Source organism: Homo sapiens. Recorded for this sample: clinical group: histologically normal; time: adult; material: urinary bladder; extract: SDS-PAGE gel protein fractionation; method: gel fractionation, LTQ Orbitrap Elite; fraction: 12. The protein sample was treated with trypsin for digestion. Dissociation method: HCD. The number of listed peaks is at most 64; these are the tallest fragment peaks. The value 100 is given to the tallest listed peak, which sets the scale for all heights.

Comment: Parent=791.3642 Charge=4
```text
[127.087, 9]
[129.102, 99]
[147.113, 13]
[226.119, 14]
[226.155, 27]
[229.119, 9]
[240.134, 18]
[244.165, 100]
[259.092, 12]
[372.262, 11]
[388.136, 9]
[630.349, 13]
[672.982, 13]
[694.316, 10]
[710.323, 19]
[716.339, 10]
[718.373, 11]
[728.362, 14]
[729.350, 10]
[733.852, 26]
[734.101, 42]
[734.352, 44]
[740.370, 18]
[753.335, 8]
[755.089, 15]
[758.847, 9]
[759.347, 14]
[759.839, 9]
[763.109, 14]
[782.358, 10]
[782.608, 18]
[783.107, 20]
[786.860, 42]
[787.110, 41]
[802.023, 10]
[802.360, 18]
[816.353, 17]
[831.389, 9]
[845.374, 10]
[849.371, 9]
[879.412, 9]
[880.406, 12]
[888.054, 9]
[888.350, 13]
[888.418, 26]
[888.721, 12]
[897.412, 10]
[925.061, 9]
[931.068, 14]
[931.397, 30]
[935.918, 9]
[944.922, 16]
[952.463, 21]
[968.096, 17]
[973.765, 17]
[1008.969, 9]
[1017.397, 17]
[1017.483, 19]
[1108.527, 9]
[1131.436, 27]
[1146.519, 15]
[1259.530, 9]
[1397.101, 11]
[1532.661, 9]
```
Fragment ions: 147.113: y1, 244.165: y2, 372.262: y3, 630.349: y5, 1017.483: y8, 1146.519: y9, 952.463: y15++, 733.852: y23++++, 888.350: b7, 1017.397: b8, 1131.436: b9, 1259.530: b10, 694.316: b11++, 816.353: b13++, 880.406: b14++, 944.922: b15++, 1008.969: b16++, 672.982: b16+++, 802.023: b19+++, 888.054: b21+++, 931.068: b22+++, 973.765: b23+++, 129.102: y1-H2O, 226.155: y2-H2O, 879.412: y14-H2O++, 935.918: b15-H2O++, 786.860: prec-H2O++++, 787.110: prec-NH3++++, 259.092: internal-EE, 388.136: internal-EEE, 734.101: y23++++ isotope, 734.352: y23++++ 2nd isotope, 802.360: b19+++ isotope, 931.397: b22+++ isotope
Peptide candidates:
* N[Deamidated]DWRDAEENKKEDKEKEEEEEEKPK, 0.99
Modified residues: deamidation on N1; Calculated mass: 3161.4273 Da; Explained intensity: 68%; Species: Homo sapiens; Measured neutral mass: 3161.428 Da